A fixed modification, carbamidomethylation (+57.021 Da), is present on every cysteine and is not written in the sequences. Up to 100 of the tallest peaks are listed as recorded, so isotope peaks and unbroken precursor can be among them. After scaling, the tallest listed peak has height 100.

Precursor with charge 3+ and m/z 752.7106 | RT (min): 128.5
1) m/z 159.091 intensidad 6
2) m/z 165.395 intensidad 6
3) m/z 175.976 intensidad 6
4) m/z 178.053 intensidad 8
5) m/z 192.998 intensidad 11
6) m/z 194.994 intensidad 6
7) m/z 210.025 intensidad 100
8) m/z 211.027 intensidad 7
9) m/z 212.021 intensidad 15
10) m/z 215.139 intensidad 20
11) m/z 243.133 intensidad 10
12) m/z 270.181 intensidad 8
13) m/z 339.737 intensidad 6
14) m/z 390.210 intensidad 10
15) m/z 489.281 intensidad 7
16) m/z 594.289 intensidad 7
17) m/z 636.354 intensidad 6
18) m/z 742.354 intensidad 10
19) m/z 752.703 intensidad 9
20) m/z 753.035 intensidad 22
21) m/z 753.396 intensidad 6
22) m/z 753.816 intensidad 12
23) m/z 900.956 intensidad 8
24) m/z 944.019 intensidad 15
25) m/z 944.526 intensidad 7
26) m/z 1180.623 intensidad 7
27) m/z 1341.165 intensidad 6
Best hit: ELVDHSFRDVVDAHFVGWK
P(correct): 0.90
Modifications: none
Elemental formula: C104H150N28O29
Precursor mass error: -1.1 ppm
Bond coverage: 6 of 18
Neutral mass: 2255.110 Da
Peak annotations:
159.091	imm W
215.139	a2+
243.133	b2+
390.210	y3+
489.281	y4+
594.289	b5+
636.354	y5+
742.354	b13++

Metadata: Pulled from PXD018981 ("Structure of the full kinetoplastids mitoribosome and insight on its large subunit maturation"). The study covers Leishmania tarentolae and Trypanosoma cruzi cruzi. Enzymatic digestion was performed using trypsin. Instrument for these spectra: Q Exactive.